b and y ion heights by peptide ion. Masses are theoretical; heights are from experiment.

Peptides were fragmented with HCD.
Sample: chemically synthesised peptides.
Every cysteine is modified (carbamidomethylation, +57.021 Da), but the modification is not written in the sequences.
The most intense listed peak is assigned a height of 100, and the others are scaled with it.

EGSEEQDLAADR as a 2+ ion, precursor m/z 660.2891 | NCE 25
175.119	15	y_1+
187.071	6	b_2+
274.103	8	b_3+
290.146	30	y_2+
361.183	74	y_3+
394.698	2	y_7++
403.146	12	b_4+
432.220	100	y_4+
459.220	5	y_8++
523.741	4	y_9++
532.189	8	b_5+
545.304	38	y_5+
567.257	12	y_10++
595.768	5	y_11++
660.331	45	y_6+
775.274	5	b_7+
788.390	69	y_7+
888.358	6	b_8+
917.432	44	y_8+
959.395	4	b_9+
1030.432	2	b_10+
1046.475	12	y_9+
1133.507	6	y_10+
1145.459	1	b_11+
1190.528	1	y_11+

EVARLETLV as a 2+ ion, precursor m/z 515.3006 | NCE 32
229.118	18	b_2+
300.155	10	b_3+
365.727	2	y_6++
730.446	42	y_6+
801.483	100	y_7+
900.551	1	y_8+

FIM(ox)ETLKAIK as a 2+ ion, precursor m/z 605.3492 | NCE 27
147.113	39	y_1+
260.197	10	y_2+
261.160	46	b_2+
331.234	15	y_3+
408.195	23	b_3+
440.236	2	b_7++
459.329	9	y_4+
475.273	100	y_8++
531.815	48	y_9++
537.238	4	b_4+
572.413	11	y_5+
638.285	6	b_5+
673.461	20	y_6+
751.370	5	b_6+
802.503	38	y_7+
879.464	3	b_7+
949.539	94	y_8+
1062.623	3	y_9+
1063.586	21	b_9+

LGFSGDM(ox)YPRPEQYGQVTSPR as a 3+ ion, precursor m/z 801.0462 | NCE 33
171.113	22	b_2+
175.119	7	y_1+
272.172	12	y_2+
318.181	9	b_3+
359.204	9	y_3+
405.213	4	b_4+
460.251	22	y_4+
559.320	12	y_5+
631.312	2	y_11++
687.378	9	y_6+
709.363	11	y_12++
744.400	27	y_7+
757.889	100	y_13++
839.421	46	y_14++
907.463	15	y_8+
912.939	40	y_15++
970.452	11	y_16++
971.444	5	b_17++
998.963	47	y_17++
1035.522	15	y_9+
1042.479	68	y_18++
1116.013	10	y_19++
1144.524	28	y_20++
1164.564	2	y_10+
1261.617	23	y_11+

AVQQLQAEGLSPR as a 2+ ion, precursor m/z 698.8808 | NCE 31
171.113	4	b_2+
175.119	12	y_1+
272.172	19	y_2+
299.171	13	b_3+
359.204	23	y_3+
427.230	16	b_4+
472.288	4	y_4+
529.309	30	y_5+
540.314	5	b_5+
658.352	28	y_6+
668.373	3	b_6+
729.389	50	y_7+
739.410	3	b_7+
857.448	69	y_8+
868.452	3	b_8+
970.532	100	y_9+
1098.590	17	y_10+

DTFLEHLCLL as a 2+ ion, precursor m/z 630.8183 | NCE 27
132.102	54	y_1+
217.082	43	b_2+
245.186	68	y_2+
364.150	17	b_3+
405.217	11	y_3+
449.247	2	y_7++
477.234	8	b_4+
508.729	28	b_8++
518.301	4	y_4+
522.781	15	y_8++
565.271	15	b_9++
573.305	2	y_9++
606.277	3	b_5+
655.360	11	y_5+
743.336	13	b_6+
784.402	27	y_6+
856.420	24	b_7+
897.486	42	y_7+
1016.451	100	b_8+
1044.555	41	y_8+
1129.535	46	b_9+

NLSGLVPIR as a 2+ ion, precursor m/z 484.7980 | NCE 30
175.119	6	y_1+
228.134	29	b_2+
315.166	9	b_3+
385.256	23	y_3+
484.324	29	y_4+
597.408	9	y_5+
654.430	49	y_6+
741.462	100	y_7+
854.546	1	y_8+